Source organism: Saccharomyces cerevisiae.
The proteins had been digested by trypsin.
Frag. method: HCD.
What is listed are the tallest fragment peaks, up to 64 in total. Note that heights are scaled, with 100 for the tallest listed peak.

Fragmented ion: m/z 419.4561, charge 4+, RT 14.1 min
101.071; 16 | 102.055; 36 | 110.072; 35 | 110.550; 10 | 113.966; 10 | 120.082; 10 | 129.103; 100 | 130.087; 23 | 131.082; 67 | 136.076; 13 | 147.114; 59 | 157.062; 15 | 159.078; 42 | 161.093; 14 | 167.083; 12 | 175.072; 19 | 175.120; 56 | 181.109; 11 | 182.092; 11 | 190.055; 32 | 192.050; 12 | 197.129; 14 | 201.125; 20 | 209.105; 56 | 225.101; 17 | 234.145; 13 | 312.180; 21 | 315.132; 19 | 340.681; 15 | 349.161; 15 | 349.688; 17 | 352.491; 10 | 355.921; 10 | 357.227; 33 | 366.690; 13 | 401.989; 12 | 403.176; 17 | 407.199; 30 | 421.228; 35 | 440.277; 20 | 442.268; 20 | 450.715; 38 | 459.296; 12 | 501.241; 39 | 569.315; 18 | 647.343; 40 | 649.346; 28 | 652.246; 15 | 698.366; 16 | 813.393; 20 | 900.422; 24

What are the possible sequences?
#1 SASSLDLTSDEEKHR: almost certain

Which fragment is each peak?
y1: 175.12
y2: 312.18
y3: 440.28
y4: 569.32
y5: 698.37
y5²⁺: 349.69
y6: 813.39
y6²⁺: 407.20
y7: 900.42
y7²⁺: 450.72
y8²⁺: 501.24
b2: 159.08
y5-H2O²⁺: 340.68
b4-H2O: 315.13
a2: 131.08
immonium E: 102.06
immonium H: 110.07